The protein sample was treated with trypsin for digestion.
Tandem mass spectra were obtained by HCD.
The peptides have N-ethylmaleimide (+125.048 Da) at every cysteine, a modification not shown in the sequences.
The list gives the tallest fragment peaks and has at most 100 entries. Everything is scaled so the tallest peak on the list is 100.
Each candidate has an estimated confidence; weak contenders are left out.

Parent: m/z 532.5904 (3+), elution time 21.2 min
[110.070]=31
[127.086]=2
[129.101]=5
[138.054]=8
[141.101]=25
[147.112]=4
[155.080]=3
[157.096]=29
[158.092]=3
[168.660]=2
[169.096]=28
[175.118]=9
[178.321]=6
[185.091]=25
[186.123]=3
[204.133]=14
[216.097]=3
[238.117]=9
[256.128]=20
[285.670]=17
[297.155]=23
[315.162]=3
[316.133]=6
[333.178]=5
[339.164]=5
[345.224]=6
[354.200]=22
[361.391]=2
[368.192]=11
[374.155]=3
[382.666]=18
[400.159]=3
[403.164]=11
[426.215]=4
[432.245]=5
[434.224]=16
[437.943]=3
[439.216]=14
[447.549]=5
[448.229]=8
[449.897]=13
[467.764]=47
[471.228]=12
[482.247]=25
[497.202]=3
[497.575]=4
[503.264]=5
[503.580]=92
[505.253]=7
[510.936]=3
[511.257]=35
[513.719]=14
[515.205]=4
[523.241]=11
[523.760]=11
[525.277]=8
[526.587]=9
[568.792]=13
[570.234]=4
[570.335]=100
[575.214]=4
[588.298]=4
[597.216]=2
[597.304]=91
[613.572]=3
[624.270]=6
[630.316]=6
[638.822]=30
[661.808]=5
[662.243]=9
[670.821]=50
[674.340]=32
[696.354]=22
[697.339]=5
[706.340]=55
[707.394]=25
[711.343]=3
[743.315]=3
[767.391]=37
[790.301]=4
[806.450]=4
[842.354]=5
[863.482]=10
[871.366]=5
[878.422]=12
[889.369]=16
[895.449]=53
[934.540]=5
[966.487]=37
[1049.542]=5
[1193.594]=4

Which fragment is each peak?
110.070	immonium H
141.101	internal-PA-CO
157.096	a2
158.092	y1-NH3
169.096	internal-PA
175.118	y1
185.091	b2
238.117	b3-H2O
256.128	b3
285.670	y5^2
297.155	internal-PQA
316.133	internal-PAM[Oxidation]
339.164	b4-CH4SO
345.224	y3
354.200	y6^2
403.164	b4
432.245	y8^2
447.549	y13^3
467.764	y9^2
471.228	y14^3
503.580	y15^3
511.257	precursor-CH4SO^3
513.719	b11^2
525.277	y10^2
526.587	precursor-H2O^3
568.792	y11^2
570.335	y5
575.214	internal-PAM[Oxidation]GSD
588.298	y12-H2O^2
597.304	y12^2
638.822	y13-CH4SO^2
662.243	b7
670.821	y13^2
674.340	y14-CH4SO^2
697.339	y14-H2O^2
706.340	y14^2
707.394	y6
790.301	b9
863.482	y8
871.366	b10-H2O
889.369	b10
1049.542	y10
1193.594	y12

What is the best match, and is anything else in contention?
SPAM[Oxidation]GSDAGVHPQAVR
Reliability: 99%